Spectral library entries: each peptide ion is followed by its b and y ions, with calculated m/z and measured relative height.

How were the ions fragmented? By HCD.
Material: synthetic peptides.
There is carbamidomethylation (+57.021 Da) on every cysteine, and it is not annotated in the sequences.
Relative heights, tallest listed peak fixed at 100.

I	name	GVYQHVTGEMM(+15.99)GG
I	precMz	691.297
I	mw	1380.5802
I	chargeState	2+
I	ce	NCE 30
133.06 ... 15% y2,
157.10 ... 12% b2,
280.10 ... 93% y3,
320.16 ... 9% b3,
411.14 ... 31% y4,
486.23 ... 13% b9++,
551.75 ... 12% b10++,
585.28 ... 32% b5,
684.35 ... 49% b6,
698.25 ... 9% y7,
785.39 ... 30% b7,
842.42 ... 13% b8,
934.38 ... 8% y9,
971.46 ... 100% b9,
1102.50 ... 71% b10

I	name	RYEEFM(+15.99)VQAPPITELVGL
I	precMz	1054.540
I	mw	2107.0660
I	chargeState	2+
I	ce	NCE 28
132.10 ... 1% y1,
189.12 ... 3% y2,
288.19 ... 5% y3,
320.17 ... 2% b2,
401.28 ... 2% y4,
449.21 ... 3% b3,
578.26 ... 5% b4,
585.77 ... 14% b9++,
631.37 ... 1% y6,
634.29 ... 10% b10++,
682.82 ... 6% b11++,
739.36 ... 8% b12++,
789.88 ... 6% b13++,
841.50 ... 1% y8,
854.41 ... 9% b14++,
872.36 ... 6% b6,
910.95 ... 7% b15++,
938.56 ... 31% y9,
960.48 ... 3% b16++,
971.43 ... 10% b7,
988.99 ... 1% b17++,
1009.59 ... 1% y10,
1099.49 ... 22% b8,
1170.52 ... 100% b9,
1267.58 ... 3% b10,
1477.71 ... 9% b12,
1578.76 ... 2% b13,
1707.80 ... 4% b14,
1820.89 ... 1% b15

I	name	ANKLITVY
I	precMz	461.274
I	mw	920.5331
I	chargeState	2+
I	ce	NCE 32
182.08 ... 100% y1,
186.09 ... 4% b2,
281.15 ... 13% y2,
314.18 ... 10% b3,
321.20 ... 2% b6++,
382.20 ... 1% y3,
427.27 ... 24% b4,
540.35 ... 15% b5,
641.40 ... 22% b6,
736.46 ... 3% y6,
740.47 ... 6% b7,
850.50 ... 1% y7

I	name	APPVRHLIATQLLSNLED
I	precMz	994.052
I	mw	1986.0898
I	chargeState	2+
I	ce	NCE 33
169.10 ... 19% b2,
478.30 ... 19% b9++,
528.82 ... 14% b10++,
592.85 ... 100% b11++,
649.39 ... 88% b12++,
705.93 ... 30% b13++,
749.45 ... 20% b14++,
771.46 ... 29% b7,
806.47 ... 35% b15++,
863.01 ... 25% b16++,
884.55 ... 60% b8,
927.53 ... 22% b17++,
955.58 ... 23% b9,
958.53 ... 12% y17++,
1056.63 ... 11% b10,
1184.69 ... 23% b11,
1297.77 ... 15% b12,
1410.86 ... 22% b13

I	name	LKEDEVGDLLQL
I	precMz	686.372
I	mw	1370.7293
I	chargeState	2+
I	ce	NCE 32
132.10 ... 13% y1,
242.19 ... 7% b2,
260.16 ... 43% y2,
371.23 ... 6% b3,
373.24 ... 6% y3,
443.71 ... 11% b8++,
486.26 ... 23% b4,
500.25 ... 7% b9++,
556.80 ... 3% b10++,
615.30 ... 12% b5,
714.37 ... 26% b6,
771.39 ... 6% b7,
886.42 ... 70% b8,
999.50 ... 100% b9,
1112.58 ... 51% b10,
1240.64 ... 6% b11

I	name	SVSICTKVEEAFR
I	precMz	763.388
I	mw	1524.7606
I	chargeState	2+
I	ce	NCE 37
175.12 ... 39% y1,
187.11 ... 60% b2,
274.14 ... 54% b3,
322.19 ... 7% y2,
387.22 ... 3% b4,
393.22 ... 29% y3,
439.74 ... 5% y7++,
490.26 ... 4% y8++,
522.27 ... 27% y4,
570.28 ... 31% y9++,
626.82 ... 8% y10++,
651.31 ... 44% y5,
670.34 ... 14% y11++,
719.87 ... 2% y12++,
750.38 ... 70% y6,
878.47 ... 55% y7,
979.52 ... 69% y8,
1139.55 ... 100% y9,
1252.64 ... 16% y10,
1339.67 ... 37% y11

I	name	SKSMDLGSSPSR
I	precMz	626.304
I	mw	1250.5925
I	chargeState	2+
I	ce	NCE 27
175.12 ... 4% y1,
216.13 ... 44% b2,
303.17 ... 13% b3,
359.20 ... 3% y3,
434.21 ... 11% b4,
446.24 ... 4% y4,
533.27 ... 3% y5,
549.23 ... 19% b5,
582.79 ... 11% y11++,
590.29 ... 46% y6,
662.32 ... 11% b6,
703.37 ... 39% y7,
818.40 ... 42% y8,
949.44 ... 22% y9,
1036.47 ... 100% y10

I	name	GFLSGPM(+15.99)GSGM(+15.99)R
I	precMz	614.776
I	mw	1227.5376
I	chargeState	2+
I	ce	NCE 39
175.12 ... 29% y1,
205.10 ... 100% b2,
318.18 ... 17% b3,
335.64 ... 2% y6++,
379.18 ... 14% y3,
384.16 ... 78% y7++,
405.21 ... 6% b4,
412.67 ... 12% y8++,
456.19 ... 3% y9++,
466.21 ... 14% y4,
523.23 ... 69% y5,
670.26 ... 20% y6,
767.32 ... 15% y7,
824.34 ... 22% y8,
911.37 ... 25% y9,
1024.46 ... 3% y10

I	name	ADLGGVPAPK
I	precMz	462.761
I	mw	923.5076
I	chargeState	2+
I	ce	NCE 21
147.11 ... 1% y1,
187.07 ... 17% b2,
244.17 ... 9% y2,
300.16 ... 15% b3,
315.20 ... 2% y3,
357.18 ... 6% b4,
369.73 ... 53% y8++,
412.26 ... 30% y4,
414.20 ... 2% b5,
427.24 ... 3% y9++,
511.32 ... 5% y5,
513.27 ... 7% b6,
568.35 ... 31% y6,
610.32 ... 1% b7,
625.37 ... 100% y7,
681.36 ... 2% b8,
738.45 ... 27% y8,
778.41 ... 1% b9,
853.48 ... 4% y9

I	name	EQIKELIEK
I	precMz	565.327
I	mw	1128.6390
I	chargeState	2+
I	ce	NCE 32
147.11 ... 98% y1,
258.11 ... 100% b2,
276.16 ... 74% y2,
371.19 ... 8% b3,
380.23 ... 9% y6++,
389.24 ... 29% y3,
436.78 ... 18% y7++,
499.29 ... 4% b4,
500.81 ... 12% y8++,
502.32 ... 34% y4,
628.33 ... 14% b5,
631.37 ... 56% y5,
741.41 ... 25% b6,
759.46 ... 84% y6,
854.50 ... 12% b7,
872.55 ... 70% y7,
983.54 ... 6% b8,
1000.60 ... 1% y8